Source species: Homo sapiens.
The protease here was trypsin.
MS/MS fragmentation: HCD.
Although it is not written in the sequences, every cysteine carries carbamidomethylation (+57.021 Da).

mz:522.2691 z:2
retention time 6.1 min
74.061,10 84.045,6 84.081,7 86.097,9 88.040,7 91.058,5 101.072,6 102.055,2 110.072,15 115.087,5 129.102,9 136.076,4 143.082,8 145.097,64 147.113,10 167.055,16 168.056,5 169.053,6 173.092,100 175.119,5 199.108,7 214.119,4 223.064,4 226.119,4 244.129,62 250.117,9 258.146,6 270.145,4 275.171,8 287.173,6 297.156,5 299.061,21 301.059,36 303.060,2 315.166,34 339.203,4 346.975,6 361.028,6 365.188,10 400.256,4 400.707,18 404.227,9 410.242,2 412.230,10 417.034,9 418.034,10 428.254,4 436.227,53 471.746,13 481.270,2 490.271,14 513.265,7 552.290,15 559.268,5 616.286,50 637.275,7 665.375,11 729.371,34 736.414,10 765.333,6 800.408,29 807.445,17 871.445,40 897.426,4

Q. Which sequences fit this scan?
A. TAAALGM[Oxidation]HQK
ID confidence: 0.99

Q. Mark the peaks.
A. 74.061 (a1), 84.045 (imm(Q-NH3)), 84.081 (imm(K-NH3)), 86.097 (imm(L/I)), 101.072 (imm(Q)), 110.072 (imm(H)), 115.087 (int(AA-CO)), 129.102 (y1-H2O), 143.082 (int(AA)), 145.097 (a2), 147.113 (y1), 173.092 (b2), 214.119 (int(AAA)), 226.119 (b3-H2O), 244.129 (b3), 258.146 (y2-NH3), 275.171 (y2), 287.173 (a4), 297.156 (b4-H2O), 315.166 (b4), 365.188 (y6++), 400.256 (a5), 400.707 (y7++), 404.227 (y8-CH4SO++), 410.242 (b5-H2O), 412.230 (y3), 428.254 (b5), 436.227 (y8++), 471.746 (y9++), 490.271 (prec-CH4SO++), 513.265 (prec-H2O++), 552.290 (y5-CH4SO), 559.268 (y4), 616.286 (y5), 665.375 (y6-CH4SO), 729.371 (y6), 736.414 (y7-CH4SO), 800.408 (y7), 807.445 (y8-CH4SO), 871.445 (y8), 897.426 (b9)

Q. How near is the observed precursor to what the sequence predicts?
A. The calculated value is m/z 522.2688, and the resulting error is +0.7 ppm.

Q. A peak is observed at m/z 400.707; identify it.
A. m/z 400.707 represents y7++, namely the last 7 residues (ALGMHQK), charge 2+.